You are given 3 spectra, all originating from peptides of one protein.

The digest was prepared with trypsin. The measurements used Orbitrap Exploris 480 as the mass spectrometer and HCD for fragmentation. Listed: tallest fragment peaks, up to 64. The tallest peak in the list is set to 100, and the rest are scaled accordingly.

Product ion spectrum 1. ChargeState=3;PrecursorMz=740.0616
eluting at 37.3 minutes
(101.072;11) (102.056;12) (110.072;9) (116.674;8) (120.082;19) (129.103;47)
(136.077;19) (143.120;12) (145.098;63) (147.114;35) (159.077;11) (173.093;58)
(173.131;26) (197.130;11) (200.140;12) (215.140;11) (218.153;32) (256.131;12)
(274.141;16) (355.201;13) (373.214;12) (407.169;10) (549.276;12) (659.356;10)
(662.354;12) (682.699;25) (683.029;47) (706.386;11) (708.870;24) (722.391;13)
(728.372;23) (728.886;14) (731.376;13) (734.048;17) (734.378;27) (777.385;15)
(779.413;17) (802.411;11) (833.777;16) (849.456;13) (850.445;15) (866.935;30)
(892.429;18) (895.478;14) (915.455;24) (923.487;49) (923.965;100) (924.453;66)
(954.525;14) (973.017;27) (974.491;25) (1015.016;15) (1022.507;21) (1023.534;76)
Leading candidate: TATVLERAKENLDDLMAEAK
Posterior probability: 90%
Lower-ranked matches: nothing close
Annotated peaks:
(101.072;11)[unknown] (102.056;12)[E immonium] (110.072;9)[unknown] (116.674;8)[unknown] (120.082;19)[unknown] (129.103;47)[y1-H2O+]
(136.077;19)[unknown] (143.120;12)[unknown] (145.098;63)[a2+] (147.114;35)[y1+] (159.077;11)[unknown] (173.093;58)[b2+]
(173.131;26)[unknown] (197.130;11)[unknown] (200.140;12)[y2-H2O+] (215.140;11)[unknown] (218.153;32)[y2+] (256.131;12)[b3-H2O+]
(274.141;16)[b3+] (355.201;13)[b4-H2O+] (373.214;12)[b4+] (407.169;10)[unknown] (549.276;12)[y5+] (659.356;10)[unknown]
(662.354;12)[y6+] (682.699;25)[y18+++] (683.029;47)[y18+++ iso1] (706.386;11)[unknown] (708.870;24)[unknown] (722.391;13)[unknown]
(728.372;23)[unknown] (728.886;14)[unknown] (731.376;13)[unknown] (734.048;17)[p-H2O+++] (734.378;27)[p-NH3+++] (777.385;15)[y7+]
(779.413;17)[unknown] (802.411;11)[y14++] (833.777;16)[unknown] (849.456;13)[unknown] (850.445;15)[unknown] (866.935;30)[y15++]
(892.429;18)[y8+] (895.478;14)[unknown] (915.455;24)[unknown] (923.487;49)[y16++] (923.965;100)[unknown] (924.453;66)[unknown]
(954.525;14)[unknown] (973.017;27)[y17++] (974.491;25)[unknown] (1015.016;15)[y18-NH3++] (1022.507;21)[unknown] (1023.534;76)[y18++]

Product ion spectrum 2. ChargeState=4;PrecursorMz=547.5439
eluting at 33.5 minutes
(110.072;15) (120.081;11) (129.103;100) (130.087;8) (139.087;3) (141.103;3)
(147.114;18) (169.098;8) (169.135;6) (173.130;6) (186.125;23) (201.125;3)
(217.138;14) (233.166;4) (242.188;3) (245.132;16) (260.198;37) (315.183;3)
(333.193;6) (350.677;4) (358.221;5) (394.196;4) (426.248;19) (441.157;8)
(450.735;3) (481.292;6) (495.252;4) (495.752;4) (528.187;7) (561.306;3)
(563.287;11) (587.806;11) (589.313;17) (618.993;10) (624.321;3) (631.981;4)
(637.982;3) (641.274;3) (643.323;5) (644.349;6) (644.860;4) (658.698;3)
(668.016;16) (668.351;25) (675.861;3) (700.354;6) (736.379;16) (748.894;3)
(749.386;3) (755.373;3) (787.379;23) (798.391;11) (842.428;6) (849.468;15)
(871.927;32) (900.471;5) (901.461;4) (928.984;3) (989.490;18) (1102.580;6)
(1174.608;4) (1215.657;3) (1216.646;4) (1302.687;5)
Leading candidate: GKFSIRPAMADLLSHGMDLK
Posterior probability: 99%
Lower-ranked matches: nothing close
Annotated peaks:
(110.072;15)[H immonium] (120.081;11)[F immonium] (129.103;100)[y1-H2O+] (130.087;8)[y1-NH3+] (139.087;3)[unknown] (141.103;3)[unknown]
(147.114;18)[y1+] (169.098;8)[b2-NH3+] (169.135;6)[unknown] (173.130;6)[unknown] (186.125;23)[b2+] (201.125;3)[unknown]
(217.138;14)[unknown] (233.166;4)[unknown] (242.188;3)[y2-H2O+] (245.132;16)[unknown] (260.198;37)[y2+] (315.183;3)[b3-H2O+]
(333.193;6)[b3+] (350.677;4)[y6++] (358.221;5)[unknown] (394.196;4)[y7++] (426.248;19)[unknown] (441.157;8)[internal-HGMD]
(450.735;3)[y8++] (481.292;6)[unknown] (495.252;4)[unknown] (495.752;4)[unknown] (528.187;7)[unknown] (561.306;3)[b16+++]
(563.287;11)[y5+] (587.806;11)[b11++] (589.313;17)[unknown] (618.993;10)[y17+++] (624.321;3)[unknown] (631.981;4)[unknown]
(637.982;3)[unknown] (641.274;3)[unknown] (643.323;5)[b18+++] (644.349;6)[b12++] (644.860;4)[unknown] (658.698;3)[unknown]
(668.016;16)[y18+++] (668.351;25)[unknown] (675.861;3)[unknown] (700.354;6)[y6+] (736.379;16)[unknown] (748.894;3)[unknown]
(749.386;3)[unknown] (755.373;3)[unknown] (787.379;23)[y7+] (798.391;11)[unknown] (842.428;6)[unknown] (849.468;15)[unknown]
(871.927;32)[unknown] (900.471;5)[y8+] (901.461;4)[unknown] (928.984;3)[unknown] (989.490;18)[unknown] (1102.580;6)[unknown]
(1174.608;4)[b11+] (1215.657;3)[unknown] (1216.646;4)[unknown] (1302.687;5)[unknown]
Another precursor seems to contribute: IMLFYPPGR [z=2] - b2+ 245.132, y4+ 426.248, y5+ 589.313, b5+ 668.351, y6+ 736.379, y7+ 849.468

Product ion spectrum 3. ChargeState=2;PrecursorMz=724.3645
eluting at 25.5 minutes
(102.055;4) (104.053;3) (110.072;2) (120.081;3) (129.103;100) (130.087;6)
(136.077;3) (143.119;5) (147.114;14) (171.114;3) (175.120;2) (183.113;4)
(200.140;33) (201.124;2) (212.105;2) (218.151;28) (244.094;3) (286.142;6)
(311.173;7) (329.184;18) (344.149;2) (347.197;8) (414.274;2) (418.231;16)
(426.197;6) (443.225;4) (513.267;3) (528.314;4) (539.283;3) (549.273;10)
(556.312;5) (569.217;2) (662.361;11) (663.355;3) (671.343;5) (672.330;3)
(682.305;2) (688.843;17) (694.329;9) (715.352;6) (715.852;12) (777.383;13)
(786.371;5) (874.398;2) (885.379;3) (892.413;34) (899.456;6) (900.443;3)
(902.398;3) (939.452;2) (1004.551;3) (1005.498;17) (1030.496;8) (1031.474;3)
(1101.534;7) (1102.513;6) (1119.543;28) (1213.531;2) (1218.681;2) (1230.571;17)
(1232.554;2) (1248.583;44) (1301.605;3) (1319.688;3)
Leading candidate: AKENLDDLMAEAK
Posterior probability: 99%
Lower-ranked matches: nothing close
Annotated peaks:
(102.055;4)[E immonium] (104.053;3)[M immonium] (110.072;2)[unknown] (120.081;3)[unknown] (129.103;100)[y1-H2O+] (130.087;6)[y1-NH3+]
(136.077;3)[unknown] (143.119;5)[unknown] (147.114;14)[y1+] (171.114;3)[unknown] (175.120;2)[unknown] (183.113;4)[b2-NH3+]
(200.140;33)[b2+] (201.124;2)[y2-NH3+] (212.105;2)[unknown] (218.151;28)[y2+] (244.094;3)[internal-EN] (286.142;6)[unknown]
(311.173;7)[b3-H2O+] (329.184;18)[b3+] (344.149;2)[internal-LDD] (347.197;8)[y3+] (414.274;2)[unknown] (418.231;16)[y4+]
(426.197;6)[b4-NH3+] (443.225;4)[b4+] (513.267;3)[unknown] (528.314;4)[a5+] (539.283;3)[b5-NH3+] (549.273;10)[y5+]
(556.312;5)[b5+] (569.217;2)[unknown] (662.361;11)[y6+] (663.355;3)[unknown] (671.343;5)[b6+] (672.330;3)[unknown]
(682.305;2)[unknown] (688.843;17)[y12++] (694.329;9)[unknown] (715.352;6)[p-H2O++] (715.852;12)[p-NH3++] (777.383;13)[y7+]
(786.371;5)[b7+] (874.398;2)[y8-H2O+] (885.379;3)[unknown] (892.413;34)[y8+] (899.456;6)[b8+] (900.443;3)[unknown]
(902.398;3)[unknown] (939.452;2)[unknown] (1004.551;3)[unknown] (1005.498;17)[y9+] (1030.496;8)[b9+] (1031.474;3)[unknown]
(1101.534;7)[b10+] (1102.513;6)[y10-NH3+] (1119.543;28)[y10+] (1213.531;2)[b11-NH3+] (1218.681;2)[unknown] (1230.571;17)[b11+]
(1232.554;2)[unknown] (1248.583;44)[y11+] (1301.605;3)[b12+] (1319.688;3)[unknown]

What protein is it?
DUF1490 domain-containing protein (C3Y92_13000, A0A4P6HLL9, Solidesulfovibrio carbinolicus).

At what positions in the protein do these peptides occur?
GKFSIRPAMADLLSHGMDLK (28-47), TATVLERAKENLDDLMAEAK (50-69), AKENLDDLMAEAK (57-69).

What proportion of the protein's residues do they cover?
They account for 40 of the protein's 86 residues (47%).